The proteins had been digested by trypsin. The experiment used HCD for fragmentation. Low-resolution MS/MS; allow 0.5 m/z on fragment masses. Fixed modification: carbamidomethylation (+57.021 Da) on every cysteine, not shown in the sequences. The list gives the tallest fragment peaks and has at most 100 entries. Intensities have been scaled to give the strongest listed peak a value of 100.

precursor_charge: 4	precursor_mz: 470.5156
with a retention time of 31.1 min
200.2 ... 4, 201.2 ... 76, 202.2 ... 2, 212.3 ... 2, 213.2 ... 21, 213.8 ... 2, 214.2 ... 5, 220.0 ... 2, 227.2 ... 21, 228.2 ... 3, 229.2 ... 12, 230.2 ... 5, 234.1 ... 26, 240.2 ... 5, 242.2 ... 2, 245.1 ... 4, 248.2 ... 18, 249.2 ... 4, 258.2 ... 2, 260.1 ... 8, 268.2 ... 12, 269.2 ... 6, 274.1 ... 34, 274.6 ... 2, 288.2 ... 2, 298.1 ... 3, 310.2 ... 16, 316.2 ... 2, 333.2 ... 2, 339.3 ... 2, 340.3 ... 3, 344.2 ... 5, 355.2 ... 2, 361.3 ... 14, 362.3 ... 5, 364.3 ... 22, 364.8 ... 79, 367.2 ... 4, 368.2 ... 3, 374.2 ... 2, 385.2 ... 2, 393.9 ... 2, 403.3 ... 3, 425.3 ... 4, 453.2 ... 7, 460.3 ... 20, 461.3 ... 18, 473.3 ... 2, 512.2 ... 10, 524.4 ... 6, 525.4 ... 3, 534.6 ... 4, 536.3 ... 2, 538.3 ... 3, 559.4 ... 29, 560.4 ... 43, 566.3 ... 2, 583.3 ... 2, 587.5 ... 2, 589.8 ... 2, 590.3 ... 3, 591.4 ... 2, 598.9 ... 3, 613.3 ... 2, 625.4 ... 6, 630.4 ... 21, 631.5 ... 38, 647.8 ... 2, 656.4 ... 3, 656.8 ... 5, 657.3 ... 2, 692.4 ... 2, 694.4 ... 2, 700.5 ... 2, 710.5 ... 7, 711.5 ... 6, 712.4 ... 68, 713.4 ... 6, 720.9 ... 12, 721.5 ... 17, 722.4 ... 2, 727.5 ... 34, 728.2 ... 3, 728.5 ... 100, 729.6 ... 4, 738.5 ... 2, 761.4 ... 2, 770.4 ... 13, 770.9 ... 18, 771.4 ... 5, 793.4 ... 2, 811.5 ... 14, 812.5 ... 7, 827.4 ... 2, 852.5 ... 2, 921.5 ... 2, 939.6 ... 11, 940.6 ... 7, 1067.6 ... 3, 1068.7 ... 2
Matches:
1. ILIVEDEKKTGEYLTK (99%)
Modifications: none; Calculated mass: 1878.0350 Da; Mass error: -0.9 ppm; Matched intensity: 13%; Measured neutral mass: 1878.033 Da
Assignments:
ion	m/z
y2	248.2
y3	361.3
y4	524.4
y6	710.5
y7	811.5
y8	939.6
y9	1067.6
y10 2+	598.9
y11 2+	656.4
y12 2+	720.9
y13 2+	770.4
b2	227.2
b3	340.3
y6-H2O	692.4
y7-H2O	793.4
y3 M+1	362.3
y4 M+1	525.4